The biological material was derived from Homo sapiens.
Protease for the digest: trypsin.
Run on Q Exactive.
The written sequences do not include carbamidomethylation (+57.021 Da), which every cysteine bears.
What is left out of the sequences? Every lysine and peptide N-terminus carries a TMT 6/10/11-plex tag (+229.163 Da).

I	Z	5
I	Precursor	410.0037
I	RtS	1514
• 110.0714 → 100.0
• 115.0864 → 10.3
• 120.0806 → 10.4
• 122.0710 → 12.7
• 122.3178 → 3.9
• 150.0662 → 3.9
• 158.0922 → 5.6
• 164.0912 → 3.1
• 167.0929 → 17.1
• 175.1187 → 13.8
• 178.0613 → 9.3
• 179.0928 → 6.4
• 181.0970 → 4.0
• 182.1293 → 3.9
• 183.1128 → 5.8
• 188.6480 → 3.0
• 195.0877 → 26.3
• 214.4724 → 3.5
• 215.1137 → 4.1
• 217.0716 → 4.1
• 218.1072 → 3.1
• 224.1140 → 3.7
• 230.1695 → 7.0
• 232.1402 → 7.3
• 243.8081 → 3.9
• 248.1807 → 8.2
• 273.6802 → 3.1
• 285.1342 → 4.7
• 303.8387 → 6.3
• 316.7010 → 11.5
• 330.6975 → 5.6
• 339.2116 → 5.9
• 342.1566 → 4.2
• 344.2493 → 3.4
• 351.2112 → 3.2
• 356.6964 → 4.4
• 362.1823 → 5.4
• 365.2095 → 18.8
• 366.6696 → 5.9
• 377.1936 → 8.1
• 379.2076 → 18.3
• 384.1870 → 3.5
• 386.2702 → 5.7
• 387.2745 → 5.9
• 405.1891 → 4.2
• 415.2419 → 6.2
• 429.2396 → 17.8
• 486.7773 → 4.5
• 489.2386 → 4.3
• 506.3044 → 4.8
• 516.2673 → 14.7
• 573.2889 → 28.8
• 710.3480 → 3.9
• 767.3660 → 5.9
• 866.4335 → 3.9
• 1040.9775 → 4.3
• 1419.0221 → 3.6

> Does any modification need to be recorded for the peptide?
Yes. The peptide carries the following: phosphorylation on S4.

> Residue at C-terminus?
Arginine [R].

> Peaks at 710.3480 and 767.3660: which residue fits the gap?
The residue matching the gap of 57.0180 is glycine (G), residue mass 57.0215.

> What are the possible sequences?
RHHS(+79.97)QPQVGHGHFGR
Probability: 99%

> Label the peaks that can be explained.
- imm(H), 110.0714
- imm(F), 120.0806
- y1-NH3, 158.0922
- int(GH-CO), 167.0929
- y1, 175.1187
- int(GH), 195.0877
- y2-NH3, 215.1137
- whole tag, 230.1695
- y2, 232.1402
- int(HF), 285.1342
- b3²⁺, 330.6975
- int(GHF), 342.1566
- y3-NH3, 362.1823
- b4-H3PO4²⁺, 365.2095
- y3, 379.2076
- y7²⁺, 384.1870
- b1, 386.2702
- b4-H2O²⁺, 405.1891
- b5-H3PO4²⁺, 429.2396
- y9-NH3²⁺, 489.2386
- b2-NH3, 506.3044
- y4, 516.2673
- y5, 573.2889
- y6, 710.3480
- y7, 767.3660
- y8, 866.4335